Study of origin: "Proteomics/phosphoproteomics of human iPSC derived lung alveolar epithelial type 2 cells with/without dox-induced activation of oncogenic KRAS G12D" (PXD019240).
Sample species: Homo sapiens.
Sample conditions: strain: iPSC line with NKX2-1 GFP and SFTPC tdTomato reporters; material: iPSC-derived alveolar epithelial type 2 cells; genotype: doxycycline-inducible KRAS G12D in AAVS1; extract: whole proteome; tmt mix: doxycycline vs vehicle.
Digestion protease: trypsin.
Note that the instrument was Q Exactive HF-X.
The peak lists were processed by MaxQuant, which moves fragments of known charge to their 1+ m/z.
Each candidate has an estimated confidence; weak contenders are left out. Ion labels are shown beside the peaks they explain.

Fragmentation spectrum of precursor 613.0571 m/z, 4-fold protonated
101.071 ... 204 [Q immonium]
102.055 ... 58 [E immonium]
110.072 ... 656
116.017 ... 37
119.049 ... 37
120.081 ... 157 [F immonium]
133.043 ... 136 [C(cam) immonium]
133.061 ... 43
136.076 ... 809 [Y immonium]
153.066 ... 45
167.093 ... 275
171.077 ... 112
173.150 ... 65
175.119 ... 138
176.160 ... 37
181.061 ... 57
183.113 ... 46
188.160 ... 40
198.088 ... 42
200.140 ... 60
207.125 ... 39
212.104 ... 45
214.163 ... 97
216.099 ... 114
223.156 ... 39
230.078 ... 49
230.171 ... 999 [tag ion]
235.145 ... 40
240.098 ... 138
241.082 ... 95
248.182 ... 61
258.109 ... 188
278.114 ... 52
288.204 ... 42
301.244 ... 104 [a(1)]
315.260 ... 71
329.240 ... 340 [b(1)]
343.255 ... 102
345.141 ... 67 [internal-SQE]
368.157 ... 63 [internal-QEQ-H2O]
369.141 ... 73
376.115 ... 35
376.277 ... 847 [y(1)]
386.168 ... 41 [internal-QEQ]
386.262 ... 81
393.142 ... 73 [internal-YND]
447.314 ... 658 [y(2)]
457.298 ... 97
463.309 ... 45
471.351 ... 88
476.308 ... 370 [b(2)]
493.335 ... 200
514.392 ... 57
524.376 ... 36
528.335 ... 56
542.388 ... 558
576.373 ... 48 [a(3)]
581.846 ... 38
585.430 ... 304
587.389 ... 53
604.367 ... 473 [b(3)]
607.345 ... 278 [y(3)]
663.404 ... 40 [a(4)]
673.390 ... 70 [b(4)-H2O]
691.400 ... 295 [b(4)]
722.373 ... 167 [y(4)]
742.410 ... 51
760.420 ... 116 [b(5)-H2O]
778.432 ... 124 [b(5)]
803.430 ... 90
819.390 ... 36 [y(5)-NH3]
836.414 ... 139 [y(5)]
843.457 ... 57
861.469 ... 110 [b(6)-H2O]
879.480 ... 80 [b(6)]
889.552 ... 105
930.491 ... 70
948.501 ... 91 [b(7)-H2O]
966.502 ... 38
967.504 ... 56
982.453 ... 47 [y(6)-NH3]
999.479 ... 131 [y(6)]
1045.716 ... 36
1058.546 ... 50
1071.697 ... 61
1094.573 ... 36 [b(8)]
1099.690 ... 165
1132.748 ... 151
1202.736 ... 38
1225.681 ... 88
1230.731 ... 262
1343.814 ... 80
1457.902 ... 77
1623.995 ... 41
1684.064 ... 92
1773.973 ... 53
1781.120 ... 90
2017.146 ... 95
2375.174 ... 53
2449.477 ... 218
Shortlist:
#1 (tmt)-VFQSSTSQEQVYNDC(cam)AK(tmt) [0.99]
Mods: a TMT 6/10/11-plex tag on the N-terminus, carbamidomethylation on C15 and a TMT 6/10/11-plex tag on K17
Elemental formula: C99[13C]8H167N25[15N]2O36S
Share of listed intensity explained: 52%
Protein's organism: Homo sapiens
Measured neutral mass: 2448.199 Da
Order not shown by the fragments: S7-Q8, E9-V11